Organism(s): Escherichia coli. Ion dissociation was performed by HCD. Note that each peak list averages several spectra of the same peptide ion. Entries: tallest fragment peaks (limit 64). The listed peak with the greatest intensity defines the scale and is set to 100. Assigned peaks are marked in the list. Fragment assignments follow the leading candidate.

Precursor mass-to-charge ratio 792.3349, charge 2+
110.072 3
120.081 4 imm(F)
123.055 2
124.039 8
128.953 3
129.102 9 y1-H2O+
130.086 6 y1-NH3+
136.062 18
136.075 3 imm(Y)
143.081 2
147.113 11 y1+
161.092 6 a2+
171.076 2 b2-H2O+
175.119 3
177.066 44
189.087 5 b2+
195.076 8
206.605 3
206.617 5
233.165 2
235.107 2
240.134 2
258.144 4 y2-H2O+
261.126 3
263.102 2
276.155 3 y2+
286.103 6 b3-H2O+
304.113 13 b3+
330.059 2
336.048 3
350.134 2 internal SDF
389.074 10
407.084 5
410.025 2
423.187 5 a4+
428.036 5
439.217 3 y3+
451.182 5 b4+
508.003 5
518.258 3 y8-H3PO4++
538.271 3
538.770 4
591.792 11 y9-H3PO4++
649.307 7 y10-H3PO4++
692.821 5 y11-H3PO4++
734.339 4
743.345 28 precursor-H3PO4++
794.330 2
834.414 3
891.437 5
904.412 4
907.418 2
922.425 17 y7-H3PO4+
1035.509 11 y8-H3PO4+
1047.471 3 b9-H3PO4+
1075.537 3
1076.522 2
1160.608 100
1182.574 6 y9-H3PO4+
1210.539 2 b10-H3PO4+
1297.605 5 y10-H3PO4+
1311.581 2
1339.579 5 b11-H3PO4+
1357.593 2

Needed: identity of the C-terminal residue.
K, lysine.

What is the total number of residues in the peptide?
Length: 12 residues.

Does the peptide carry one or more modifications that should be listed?
Yes. Present: phosphorylation on S7.

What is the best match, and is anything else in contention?
TSDFIES[Phospho]REYEK, probability 99%